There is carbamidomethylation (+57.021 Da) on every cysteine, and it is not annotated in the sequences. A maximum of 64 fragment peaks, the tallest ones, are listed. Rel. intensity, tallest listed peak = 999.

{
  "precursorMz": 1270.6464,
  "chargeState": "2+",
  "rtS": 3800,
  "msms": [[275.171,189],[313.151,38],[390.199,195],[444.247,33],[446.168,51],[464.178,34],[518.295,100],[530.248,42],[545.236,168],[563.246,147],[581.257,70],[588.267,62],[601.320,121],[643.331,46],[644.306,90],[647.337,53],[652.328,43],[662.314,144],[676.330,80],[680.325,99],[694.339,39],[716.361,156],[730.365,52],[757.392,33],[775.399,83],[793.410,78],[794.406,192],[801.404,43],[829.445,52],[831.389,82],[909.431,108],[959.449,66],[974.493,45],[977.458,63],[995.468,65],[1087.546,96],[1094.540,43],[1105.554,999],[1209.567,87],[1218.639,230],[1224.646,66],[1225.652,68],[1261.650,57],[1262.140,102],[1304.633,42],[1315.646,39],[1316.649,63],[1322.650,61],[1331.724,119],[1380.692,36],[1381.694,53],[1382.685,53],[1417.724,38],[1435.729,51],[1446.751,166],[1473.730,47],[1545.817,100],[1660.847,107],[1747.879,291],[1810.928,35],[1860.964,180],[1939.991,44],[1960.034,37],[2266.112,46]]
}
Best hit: VSYSGSVISDVDIIPVDFEKN(deam)GAK
Match probability: 99%
Modified residues: deamidation on N21; Formula: C113H178N26O40; Precursor mass error: +3.5 ppm; Matched intensity: 74%; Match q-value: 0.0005; From protein: DUF945 family protein (GPY51_03915, A0A6L9JGS7); Neutral mass: 2539.278 Da
Ions assigned: y3 275.171, y4 390.199, y5 518.295, b6-H2O 563.246, b6 581.257, int(PVDFE) 588.267, y6 647.337, a7 652.328, b7-H2O 662.314, b7 680.325, int(PVDFEK) 716.361, b8-H2O 775.399, b8 793.410, y7 794.406, y8 909.431, b10-H2O 977.458, b10 995.468, y10-H2O 1087.546, b11 1094.540, y10 1105.554, b12 1209.567, y11 1218.639, precursor-H2O^2 1261.650, precursor-NH3^2 1262.140, b13-H2O 1304.633, b13 1322.650, y12 1331.724, b14-H2O 1417.724, b14 1435.729, y13 1446.751, y14 1545.817, y15 1660.847, y16 1747.879, y17 1860.964, y18 1960.034, b21 2266.112

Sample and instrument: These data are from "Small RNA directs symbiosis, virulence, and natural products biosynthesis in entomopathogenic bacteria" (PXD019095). The sample analysed here came from Photorhabdus laumondii. For digestion, trypsin was used. Instrument used: Q Exactive.